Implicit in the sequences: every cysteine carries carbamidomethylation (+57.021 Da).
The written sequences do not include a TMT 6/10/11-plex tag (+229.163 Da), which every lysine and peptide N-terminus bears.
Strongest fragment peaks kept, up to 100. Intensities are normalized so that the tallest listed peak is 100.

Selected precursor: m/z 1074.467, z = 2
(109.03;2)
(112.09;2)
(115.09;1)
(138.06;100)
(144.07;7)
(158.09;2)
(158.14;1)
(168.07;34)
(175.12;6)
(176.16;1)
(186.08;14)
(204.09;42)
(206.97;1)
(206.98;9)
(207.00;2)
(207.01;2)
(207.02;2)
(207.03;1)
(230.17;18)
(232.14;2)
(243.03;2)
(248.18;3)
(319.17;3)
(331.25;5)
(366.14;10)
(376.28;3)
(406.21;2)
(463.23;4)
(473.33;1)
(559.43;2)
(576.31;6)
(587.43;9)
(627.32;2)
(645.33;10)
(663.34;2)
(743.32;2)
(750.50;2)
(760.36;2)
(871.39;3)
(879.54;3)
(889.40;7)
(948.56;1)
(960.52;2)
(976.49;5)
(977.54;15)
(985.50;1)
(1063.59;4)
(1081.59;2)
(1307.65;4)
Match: KYES[Phospho]DEDS[Phospho]LGSSGR
Confidence in the match: 99%
Matched intensity: 24%; Taxon: Homo sapiens; Observed mass: 2146.919 Da
Peak annotations: {"112.09": "imm(R-NH3)", "158.09": "y1-NH3", "175.12": "y1", "230.17": "tag ion", "232.14": "y2", "319.17": "y3", "406.21": "y4", "463.23": "y5", "559.43": "a1", "576.31": "y6", "587.43": "b1", "645.33": "y7-H3PO4", "750.50": "b2", "760.36": "y8-H3PO4", "879.54": "b3", "889.40": "y9-H3PO4", "948.56": "b4-H3PO4", "1063.59": "b5-H3PO4", "1307.65": "b7-H3PO4"}

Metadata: Source organism: Homo sapiens. Experimental condition: strain: MCF-7; material: cells; mixed conditions: estrogen; estrogen plus rapamycin. Source instrument: Q Exactive.